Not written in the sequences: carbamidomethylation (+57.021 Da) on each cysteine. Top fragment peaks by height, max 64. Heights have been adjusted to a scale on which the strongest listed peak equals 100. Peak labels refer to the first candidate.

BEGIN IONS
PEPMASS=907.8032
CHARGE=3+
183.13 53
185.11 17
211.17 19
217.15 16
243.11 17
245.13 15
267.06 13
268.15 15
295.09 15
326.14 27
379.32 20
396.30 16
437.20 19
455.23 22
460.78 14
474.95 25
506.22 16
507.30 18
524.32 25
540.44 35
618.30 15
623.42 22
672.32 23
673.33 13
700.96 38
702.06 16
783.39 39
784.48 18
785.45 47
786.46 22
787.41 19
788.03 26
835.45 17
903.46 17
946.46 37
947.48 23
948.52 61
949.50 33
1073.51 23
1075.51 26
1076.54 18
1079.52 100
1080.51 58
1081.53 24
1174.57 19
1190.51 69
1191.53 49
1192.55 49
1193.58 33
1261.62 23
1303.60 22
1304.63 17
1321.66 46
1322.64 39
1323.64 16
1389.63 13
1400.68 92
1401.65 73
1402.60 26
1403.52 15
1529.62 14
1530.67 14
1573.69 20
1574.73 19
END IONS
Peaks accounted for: y2 = 268.15 | y3 = 396.30 | y4 = 524.32 | y5 = 623.42 | y6 = 783.39 | y7 = 946.46 | y8 = 1075.51 | y9 = 1190.51 | y10 = 1303.60 | y11 = 1400.68 | y11^2 = 700.96 | y12 = 1529.62 | b6 = 672.32 | b7 = 785.45 | b8 = 948.52 | b8^2 = 474.95 | b9 = 1079.52 | b9^2 = 540.44 | b10 = 1192.55 | b11 = 1321.66 | y4-H2O = 506.22 | y4-NH3 = 507.30 | b10-H2O = 1174.57 | b6 iso1 = 673.33 | y6 iso1 = 784.48 | b7 iso1 = 786.46 | y7 iso1 = 947.48 | b8 iso1 = 949.50 | y8 iso1 = 1076.54 | b9 iso1 = 1080.51 | y9 iso1 = 1191.53 | b10 iso1 = 1193.58 | y10 iso1 = 1304.63 | b11 iso1 = 1322.64 | y11 iso1 = 1401.65 | y12 iso1 = 1530.67
Plausible peptides: {"K(+8)HGLEVIYMIEPIDEYCVQQLK(+8)": "99%"}
PTMs: a heavy SILAC label on K1 and a heavy SILAC label on K22
Calculated mass: 2720.3888 Da
Error: -0.4 ppm
Share of listed intensity explained: 69%
Cleavages seen: 15 of 21
From protein: Heat shock protein HSP 90-alpha (HSP90AA1, P07900)
Location: 513-534
Species: Homo sapiens
Precursor neutral mass: 2720.388 Da

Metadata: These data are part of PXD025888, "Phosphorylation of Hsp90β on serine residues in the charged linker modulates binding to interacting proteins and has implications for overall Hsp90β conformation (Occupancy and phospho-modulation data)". Organism(s): Homo sapiens. Measurements were performed with Orbitrap Fusion as the instrument. Fragments were measured at unit resolution, so match them within 0.5 m/z.